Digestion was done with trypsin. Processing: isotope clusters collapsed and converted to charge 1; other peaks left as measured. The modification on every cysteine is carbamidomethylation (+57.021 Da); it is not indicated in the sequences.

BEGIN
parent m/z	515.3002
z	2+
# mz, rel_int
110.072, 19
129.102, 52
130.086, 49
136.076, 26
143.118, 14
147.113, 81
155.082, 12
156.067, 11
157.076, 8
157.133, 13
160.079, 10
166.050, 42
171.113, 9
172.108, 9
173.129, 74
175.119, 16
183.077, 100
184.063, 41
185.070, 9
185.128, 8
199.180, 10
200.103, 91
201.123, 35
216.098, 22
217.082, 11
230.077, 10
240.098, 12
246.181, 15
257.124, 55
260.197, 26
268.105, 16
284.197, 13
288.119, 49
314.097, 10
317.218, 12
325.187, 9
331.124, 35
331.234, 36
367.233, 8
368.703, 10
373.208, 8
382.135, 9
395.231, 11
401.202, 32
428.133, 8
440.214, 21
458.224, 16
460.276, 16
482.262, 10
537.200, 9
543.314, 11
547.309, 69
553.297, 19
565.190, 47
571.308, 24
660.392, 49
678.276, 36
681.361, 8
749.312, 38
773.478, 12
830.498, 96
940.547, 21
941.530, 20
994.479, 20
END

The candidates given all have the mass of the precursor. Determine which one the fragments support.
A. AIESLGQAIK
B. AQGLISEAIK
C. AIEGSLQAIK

AQGLISEAIK, option B. Compare the matched b and y ions: 6 for A, 10 for B and 6 for C.

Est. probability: 0.99
Assigned peaks: [(129.102, "y(1)-H2O"), (130.086, "y(1)-NH3"), (143.118, "internal-GL-CO"), (147.113, "y(1)"), (157.133, "internal-AI-CO"), (171.113, "internal-GL"), (172.108, "a(2)"), (173.129, "internal-IS-CO"), (183.077, "b(2)-NH3"), (185.128, "internal-AI"), (200.103, "b(2)"), (201.123, "internal-IS"), (217.082, "internal-SE"), (240.098, "b(3)-NH3"), (257.124, "b(3)"), (260.197, "y(2)"), (284.197, "internal-GLI"), (288.119, "internal-SEA"), (331.234, "y(3)"), (401.202, "internal-ISEA"), (460.276, "y(4)"), (547.309, "y(5)"), (553.297, "b(6)-NH3"), (660.392, "y(6)"), (681.361, "b(7)-H2O"), (773.478, "y(7)"), (830.498, "y(8)"), (940.547, "y(9)-H2O"), (941.530, "y(9)-NH3")]